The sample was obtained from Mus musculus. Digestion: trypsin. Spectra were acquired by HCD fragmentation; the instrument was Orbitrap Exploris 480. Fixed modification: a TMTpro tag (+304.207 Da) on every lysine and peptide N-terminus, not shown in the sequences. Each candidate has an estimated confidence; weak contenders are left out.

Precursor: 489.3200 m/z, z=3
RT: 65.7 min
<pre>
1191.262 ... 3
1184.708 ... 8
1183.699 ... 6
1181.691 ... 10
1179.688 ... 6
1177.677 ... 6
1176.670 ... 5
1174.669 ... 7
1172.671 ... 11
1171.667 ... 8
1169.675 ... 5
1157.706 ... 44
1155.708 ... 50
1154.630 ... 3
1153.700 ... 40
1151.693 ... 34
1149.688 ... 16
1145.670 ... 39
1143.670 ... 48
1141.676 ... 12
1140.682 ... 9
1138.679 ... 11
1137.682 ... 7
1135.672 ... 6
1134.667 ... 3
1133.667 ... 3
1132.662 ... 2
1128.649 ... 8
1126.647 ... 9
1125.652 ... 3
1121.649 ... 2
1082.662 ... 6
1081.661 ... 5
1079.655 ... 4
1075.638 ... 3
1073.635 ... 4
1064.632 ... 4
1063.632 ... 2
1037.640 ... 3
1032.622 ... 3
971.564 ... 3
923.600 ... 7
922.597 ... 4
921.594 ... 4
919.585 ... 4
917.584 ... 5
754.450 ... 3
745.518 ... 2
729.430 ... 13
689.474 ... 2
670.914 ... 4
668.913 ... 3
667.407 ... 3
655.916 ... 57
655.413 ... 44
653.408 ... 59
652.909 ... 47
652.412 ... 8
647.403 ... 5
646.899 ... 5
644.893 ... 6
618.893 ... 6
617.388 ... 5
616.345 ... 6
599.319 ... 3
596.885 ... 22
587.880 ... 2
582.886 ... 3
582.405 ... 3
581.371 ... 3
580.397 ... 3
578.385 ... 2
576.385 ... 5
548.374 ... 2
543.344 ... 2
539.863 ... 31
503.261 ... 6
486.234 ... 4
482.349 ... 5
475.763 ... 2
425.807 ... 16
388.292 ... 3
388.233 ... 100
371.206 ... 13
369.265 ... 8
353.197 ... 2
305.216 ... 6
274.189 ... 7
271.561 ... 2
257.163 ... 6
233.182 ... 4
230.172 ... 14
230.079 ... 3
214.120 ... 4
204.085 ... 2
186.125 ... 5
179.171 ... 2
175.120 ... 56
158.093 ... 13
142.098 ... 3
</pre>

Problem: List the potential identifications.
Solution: KIIDNVR
ID confidence: confident, 99%
Not ruled out: -

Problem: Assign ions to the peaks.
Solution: 175.120 y(1), 274.189 y(2), 388.233 y(3), 503.261 y(4), 616.345 y(5), 729.430 y(6), 369.265 b(1)++, 425.807 b(2)++, 482.349 b(3)++, 539.863 b(4)++, 596.885 b(5)++, 158.093 y(1)-NH3, 257.163 y(2)-NH3, 371.206 y(3)-NH3, 486.234 y(4)-NH3, 599.319 y(5)-NH3, 587.880 b(5)-H2O++, 305.216 whole tag

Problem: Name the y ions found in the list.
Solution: y1, y2, y3, y4, y5 and y6.